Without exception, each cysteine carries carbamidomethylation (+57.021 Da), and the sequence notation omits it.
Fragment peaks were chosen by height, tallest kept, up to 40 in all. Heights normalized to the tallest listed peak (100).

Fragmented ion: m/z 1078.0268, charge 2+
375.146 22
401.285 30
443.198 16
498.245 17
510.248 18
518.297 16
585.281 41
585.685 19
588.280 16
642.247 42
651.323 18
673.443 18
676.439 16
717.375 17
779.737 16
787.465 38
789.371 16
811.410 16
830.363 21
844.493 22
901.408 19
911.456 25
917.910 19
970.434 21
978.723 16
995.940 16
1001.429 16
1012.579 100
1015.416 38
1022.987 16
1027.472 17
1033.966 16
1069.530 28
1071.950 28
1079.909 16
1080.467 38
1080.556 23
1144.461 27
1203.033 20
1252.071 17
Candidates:
1) LPTDASEDADQPAGDSAILLR | 90%
Molecular formula: C90H147N25O36 | Precursor mass error: -2.3 ppm | Share of listed intensity explained: 31% | Backbone bonds with an ion: 6 of 20 | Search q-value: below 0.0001
Peak identities: 401.285: y3, 787.465: y7, 844.493: y8, 1012.579: y10, 585.281: b6, 1015.416: b10, 1069.530: parent-NH3^2+

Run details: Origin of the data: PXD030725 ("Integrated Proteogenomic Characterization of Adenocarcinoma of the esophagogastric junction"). Organism: Homo sapiens. Sample details: material: esophagogastric junction tissue. Digestion was done with trypsin. Source instrument: autoflex.